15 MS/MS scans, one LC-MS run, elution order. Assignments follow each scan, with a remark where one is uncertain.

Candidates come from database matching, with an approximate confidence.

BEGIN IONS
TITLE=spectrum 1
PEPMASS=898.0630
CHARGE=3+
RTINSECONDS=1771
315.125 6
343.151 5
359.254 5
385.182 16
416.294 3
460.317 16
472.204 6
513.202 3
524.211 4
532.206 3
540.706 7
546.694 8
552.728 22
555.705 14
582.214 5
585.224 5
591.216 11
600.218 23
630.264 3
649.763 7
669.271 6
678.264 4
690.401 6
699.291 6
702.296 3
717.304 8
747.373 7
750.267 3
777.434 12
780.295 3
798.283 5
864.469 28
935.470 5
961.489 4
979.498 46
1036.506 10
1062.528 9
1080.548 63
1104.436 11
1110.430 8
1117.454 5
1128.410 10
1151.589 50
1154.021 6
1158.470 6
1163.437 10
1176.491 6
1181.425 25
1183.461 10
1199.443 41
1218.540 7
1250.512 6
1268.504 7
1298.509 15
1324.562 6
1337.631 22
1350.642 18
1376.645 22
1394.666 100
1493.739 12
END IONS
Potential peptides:
#1 SPAESSSASENGAVGGEATDSSTETVIK and an aluminium ion in place of three protons (+23.958 Da), position not fixed by the fragments (0.40)
Annotation: {"y14": 1394.666, "y10": 1080.548, "y11": 1151.589, "y9": 979.498, "b13": 1199.443, "y8": 864.469, "b13-H2O": 1181.425, "y14-H2O": 1376.645, "y13": 1337.631, "y4": 460.317, "b14": 1298.509, "y7": 777.434, "y15": 1493.739, "b12": 1128.410, "y10-H2O": 1062.528, "b8": 717.304, "y15^2": 747.373, "b5": 472.204, "b8-H2O": 699.291, "y6": 690.401, "y9-H2O": 961.489}

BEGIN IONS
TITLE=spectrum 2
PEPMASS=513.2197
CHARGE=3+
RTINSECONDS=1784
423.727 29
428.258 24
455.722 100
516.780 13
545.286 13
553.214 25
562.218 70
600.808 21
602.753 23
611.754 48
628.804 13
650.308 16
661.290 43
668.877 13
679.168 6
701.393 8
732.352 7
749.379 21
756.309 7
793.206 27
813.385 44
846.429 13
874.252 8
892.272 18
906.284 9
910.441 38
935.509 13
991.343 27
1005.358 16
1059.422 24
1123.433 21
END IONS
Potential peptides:
#1 SEVVGYM[Oxidation]GDDNLAK plus an aluminium ion in place of three protons (+23.958 Da), site not determined (0.40)
Annotation: {"y10^2": 562.218, "y11^2": 611.754, "y12^2": 661.290, "y10-H2O^2": 553.214, "y11-H2O^2": 602.753, "y10": 1123.433, "y7": 756.309}

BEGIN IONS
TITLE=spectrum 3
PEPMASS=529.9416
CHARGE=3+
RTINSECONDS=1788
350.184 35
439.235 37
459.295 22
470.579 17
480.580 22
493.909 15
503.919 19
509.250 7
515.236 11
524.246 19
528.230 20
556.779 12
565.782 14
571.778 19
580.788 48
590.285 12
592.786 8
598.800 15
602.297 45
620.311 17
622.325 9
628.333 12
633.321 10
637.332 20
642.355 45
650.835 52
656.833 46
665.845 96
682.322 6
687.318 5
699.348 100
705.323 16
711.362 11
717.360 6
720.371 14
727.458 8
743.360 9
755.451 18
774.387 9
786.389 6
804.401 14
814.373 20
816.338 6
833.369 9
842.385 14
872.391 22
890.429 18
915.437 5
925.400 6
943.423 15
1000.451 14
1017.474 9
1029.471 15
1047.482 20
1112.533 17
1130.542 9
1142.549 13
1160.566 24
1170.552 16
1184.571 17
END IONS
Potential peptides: unassigned

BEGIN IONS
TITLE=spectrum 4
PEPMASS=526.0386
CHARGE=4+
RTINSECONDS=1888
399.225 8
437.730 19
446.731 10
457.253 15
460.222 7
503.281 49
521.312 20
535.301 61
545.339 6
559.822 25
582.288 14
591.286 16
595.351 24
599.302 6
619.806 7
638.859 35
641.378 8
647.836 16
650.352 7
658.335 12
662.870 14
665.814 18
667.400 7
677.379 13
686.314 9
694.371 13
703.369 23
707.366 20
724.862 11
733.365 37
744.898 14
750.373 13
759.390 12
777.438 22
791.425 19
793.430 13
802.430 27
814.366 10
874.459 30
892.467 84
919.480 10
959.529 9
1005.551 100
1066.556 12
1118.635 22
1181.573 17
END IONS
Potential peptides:
#1 VIGVEPTESAILS[Formyl]GGKPGPHK (0.40)
Annotation: {"y10": 1005.551, "y9": 892.467, "y5": 535.301, "y10^2": 503.281, "y13^2": 638.859, "y9-H2O": 874.459, "y16^2": 802.430, "y11^2": 559.822, "b6": 595.351, "y14^2": 703.369, "y8": 777.438, "y11": 1118.635, "y9-H2O^2": 437.730, "y15-H2O^2": 744.898, "y16-H2O^2": 793.430, "y14-H2O^2": 694.371, "y9^2": 446.731, "internal IGVE": 399.225, "internal PTESAI": 599.302}

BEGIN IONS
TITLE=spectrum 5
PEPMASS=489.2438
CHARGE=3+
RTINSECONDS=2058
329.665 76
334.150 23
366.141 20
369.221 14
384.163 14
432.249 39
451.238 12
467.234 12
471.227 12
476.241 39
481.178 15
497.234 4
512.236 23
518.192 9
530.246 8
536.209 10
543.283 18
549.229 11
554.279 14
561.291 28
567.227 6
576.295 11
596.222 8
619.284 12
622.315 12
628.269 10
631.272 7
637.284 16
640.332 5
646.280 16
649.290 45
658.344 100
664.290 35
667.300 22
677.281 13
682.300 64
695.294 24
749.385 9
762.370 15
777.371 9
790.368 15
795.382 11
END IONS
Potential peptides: unknown

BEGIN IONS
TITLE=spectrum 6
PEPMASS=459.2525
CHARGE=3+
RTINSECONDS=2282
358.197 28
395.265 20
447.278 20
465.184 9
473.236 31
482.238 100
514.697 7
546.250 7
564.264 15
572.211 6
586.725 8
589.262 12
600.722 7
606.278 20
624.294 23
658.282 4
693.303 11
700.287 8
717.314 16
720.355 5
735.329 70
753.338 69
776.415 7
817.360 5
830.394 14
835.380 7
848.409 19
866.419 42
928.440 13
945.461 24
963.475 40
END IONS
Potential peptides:
#1 VISIPLEELPNK and an aluminium ion in place of three protons (+23.958 Da), position not fixed by the fragments (0.40)
Annotation: {"y8^2": 482.238, "y6-H2O": 735.329, "y6": 753.338, "y7": 866.419, "y8": 963.475, "y8-H2O^2": 473.236, "y8-H2O": 945.461, "b4-H2O": 395.265, "y7-H2O": 848.409, "b7": 776.415}

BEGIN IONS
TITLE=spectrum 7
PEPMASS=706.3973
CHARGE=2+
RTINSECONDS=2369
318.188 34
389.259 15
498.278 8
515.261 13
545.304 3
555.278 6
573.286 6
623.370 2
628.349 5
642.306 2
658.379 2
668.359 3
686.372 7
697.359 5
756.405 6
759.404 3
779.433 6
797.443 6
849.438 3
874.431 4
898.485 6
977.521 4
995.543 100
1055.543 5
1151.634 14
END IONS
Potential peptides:
#1 FLGVPTSSSLLYK (0.90)
Annotation: {"y9": 995.543, "y11": 1151.634, "y9^2": 498.278, "y7-H2O": 779.433, "y8": 898.485, "y7": 797.443, "internal PTSSSL": 573.286, "y9-H2O": 977.521, "y5": 623.370}

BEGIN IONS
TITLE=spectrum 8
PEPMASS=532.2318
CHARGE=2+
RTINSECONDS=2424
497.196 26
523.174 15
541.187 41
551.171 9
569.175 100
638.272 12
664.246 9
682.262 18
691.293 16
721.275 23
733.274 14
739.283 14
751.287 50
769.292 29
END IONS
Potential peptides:
#1 SVDAGDLSLY with an aluminium ion in place of three protons (+23.958 Da); the site is not settled (0.40)
Annotation: {"b6": 569.175, "b8-H2O": 751.287, "a6": 541.187, "b8": 769.292, "b7": 682.262, "y6": 691.293, "b6-H2O": 551.171, "b7-H2O": 664.246}

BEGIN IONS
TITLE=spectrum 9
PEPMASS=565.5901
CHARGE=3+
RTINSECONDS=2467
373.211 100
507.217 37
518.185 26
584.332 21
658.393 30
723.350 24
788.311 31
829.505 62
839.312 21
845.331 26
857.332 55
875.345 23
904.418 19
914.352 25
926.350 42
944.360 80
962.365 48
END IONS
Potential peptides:
#1 SYANALISSFEDPEK + an aluminium ion in place of three protons (+23.958 Da) (site open) (0.40)
Annotation: {"y3": 373.211, "y8-H2O": 944.360, "y7-H2O": 857.332, "y8": 962.365, "b5": 507.217, "y6": 788.311, "y7": 875.345}

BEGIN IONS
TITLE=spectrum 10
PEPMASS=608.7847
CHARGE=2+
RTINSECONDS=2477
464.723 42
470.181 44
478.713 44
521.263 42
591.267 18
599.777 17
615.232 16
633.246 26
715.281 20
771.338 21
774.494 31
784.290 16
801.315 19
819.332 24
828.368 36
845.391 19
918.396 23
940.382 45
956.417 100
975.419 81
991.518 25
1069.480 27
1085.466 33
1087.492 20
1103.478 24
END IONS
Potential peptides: no confident match

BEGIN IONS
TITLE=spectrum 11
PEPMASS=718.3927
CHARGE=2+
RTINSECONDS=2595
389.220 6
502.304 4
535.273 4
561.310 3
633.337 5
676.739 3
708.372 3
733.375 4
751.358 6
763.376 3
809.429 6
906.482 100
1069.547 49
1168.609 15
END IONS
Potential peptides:
#1 IGPVYPTFWLSR (0.99)
Annotation: {"y7": 906.482, "y8": 1069.547, "y9": 1168.609, "y6": 809.429, "y10^2": 633.337, "y8^2": 535.273, "y5": 708.372, "y4": 561.310}

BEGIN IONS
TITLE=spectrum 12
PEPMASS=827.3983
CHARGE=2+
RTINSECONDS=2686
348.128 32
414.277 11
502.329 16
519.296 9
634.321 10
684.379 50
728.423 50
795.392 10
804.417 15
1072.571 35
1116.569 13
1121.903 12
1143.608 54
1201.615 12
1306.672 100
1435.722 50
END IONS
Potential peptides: no peptide assigned

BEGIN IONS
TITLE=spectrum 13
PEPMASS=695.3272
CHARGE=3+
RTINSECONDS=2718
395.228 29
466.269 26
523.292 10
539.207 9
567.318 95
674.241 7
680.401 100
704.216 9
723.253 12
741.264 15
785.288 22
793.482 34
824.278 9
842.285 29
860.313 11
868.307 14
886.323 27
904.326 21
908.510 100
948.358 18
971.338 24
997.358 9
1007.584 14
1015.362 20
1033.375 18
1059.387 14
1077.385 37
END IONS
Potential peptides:
#1 ETVSQTDYEVDLITAFTK, carrying an aluminium ion in place of three protons (+23.958 Da) at an undetermined site (0.90)
Annotation: {"y6": 680.401, "y8": 908.510, "y5": 567.318, "b9": 1077.385, "y7": 793.482, "y3": 395.228, "y4": 466.269, "b7": 785.288, "b8": 948.358, "y9": 1007.584, "b9-H2O": 1059.387}

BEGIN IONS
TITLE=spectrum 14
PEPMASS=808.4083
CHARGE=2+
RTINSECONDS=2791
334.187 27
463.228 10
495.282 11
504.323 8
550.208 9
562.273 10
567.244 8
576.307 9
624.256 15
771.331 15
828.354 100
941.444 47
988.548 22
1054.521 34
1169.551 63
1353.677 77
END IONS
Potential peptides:
#1 VYALDLLGFGW[Dioxidation]SDK (0.85)
Annotation: {"y7": 828.354, "y12": 1353.677, "y10": 1169.551, "y8": 941.444, "y9": 1054.521, "y5": 624.256, "y6": 771.331, "y4-NH3": 550.208, "y4": 567.244}

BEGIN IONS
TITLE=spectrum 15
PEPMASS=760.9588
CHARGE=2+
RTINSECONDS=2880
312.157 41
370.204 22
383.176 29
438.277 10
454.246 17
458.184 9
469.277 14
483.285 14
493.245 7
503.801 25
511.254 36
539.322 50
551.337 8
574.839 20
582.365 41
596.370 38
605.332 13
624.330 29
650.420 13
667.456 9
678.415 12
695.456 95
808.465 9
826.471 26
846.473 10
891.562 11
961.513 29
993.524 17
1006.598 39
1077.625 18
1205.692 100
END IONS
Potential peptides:
#1 LLAGQLVPVDAAGLAL (0.90)
Annotation: {"b13": 1205.692, "b7": 695.456, "internal PVD": 312.157, "b10": 1006.598, "b6": 596.370, "internal PVDAAG": 511.254, "y9": 826.471, "b11": 1077.625, "b5": 483.285, "b7-NH3": 678.415, "b9": 891.562, "y9-H2O": 808.465}

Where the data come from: The sample was sourced from Arabidopsis thaliana. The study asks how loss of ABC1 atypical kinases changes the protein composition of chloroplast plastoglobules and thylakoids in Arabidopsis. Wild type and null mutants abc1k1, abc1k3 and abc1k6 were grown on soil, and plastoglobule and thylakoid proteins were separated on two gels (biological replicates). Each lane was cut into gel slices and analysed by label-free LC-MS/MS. Sample conditions: strain: Col-0; time: 2.5 weeks growth; medium: soil, 16 hour photoperiod. Digestion was done with trypsin. What were the spectra measured on? Q Exactive.